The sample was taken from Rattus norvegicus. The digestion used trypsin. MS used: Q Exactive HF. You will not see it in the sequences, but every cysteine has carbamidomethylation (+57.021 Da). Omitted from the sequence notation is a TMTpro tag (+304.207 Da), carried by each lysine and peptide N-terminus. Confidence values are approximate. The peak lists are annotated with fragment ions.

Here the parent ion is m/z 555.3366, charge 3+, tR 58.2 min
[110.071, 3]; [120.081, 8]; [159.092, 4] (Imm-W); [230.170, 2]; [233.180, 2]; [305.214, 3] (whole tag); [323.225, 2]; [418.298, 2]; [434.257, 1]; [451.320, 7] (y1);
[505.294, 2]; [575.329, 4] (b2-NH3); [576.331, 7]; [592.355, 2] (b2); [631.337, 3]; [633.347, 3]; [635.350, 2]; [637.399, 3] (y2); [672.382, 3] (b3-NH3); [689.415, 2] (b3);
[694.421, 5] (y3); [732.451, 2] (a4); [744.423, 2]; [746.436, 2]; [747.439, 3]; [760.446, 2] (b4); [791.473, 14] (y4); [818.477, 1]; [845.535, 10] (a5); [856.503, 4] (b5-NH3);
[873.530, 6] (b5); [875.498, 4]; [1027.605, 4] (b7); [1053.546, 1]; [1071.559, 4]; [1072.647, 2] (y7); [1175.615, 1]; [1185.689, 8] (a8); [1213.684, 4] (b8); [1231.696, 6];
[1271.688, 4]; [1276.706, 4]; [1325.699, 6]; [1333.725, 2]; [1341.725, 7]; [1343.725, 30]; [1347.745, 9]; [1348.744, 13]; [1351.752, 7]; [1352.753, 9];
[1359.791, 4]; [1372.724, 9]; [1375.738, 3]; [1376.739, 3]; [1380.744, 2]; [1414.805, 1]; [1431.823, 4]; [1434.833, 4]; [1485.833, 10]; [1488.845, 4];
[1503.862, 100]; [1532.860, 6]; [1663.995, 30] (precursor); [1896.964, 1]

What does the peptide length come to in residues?
It contains 9 residues.

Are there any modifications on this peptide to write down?
No, nothing to report.

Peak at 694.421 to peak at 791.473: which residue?
A gap of 97.052 fits proline (P), residue mass 97.053.

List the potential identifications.
#1 MRPALPGWK (prob. 0.99)

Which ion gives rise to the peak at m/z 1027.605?
m/z 1027.605 is labelled b7, which refers to the first 7 residues (MRPALPG), charge 1+.

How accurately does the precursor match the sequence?
The theoretical m/z is 555.3369, which gives an error of -0.6 ppm.

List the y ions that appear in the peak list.
y1, y2, y3, y4 and y7.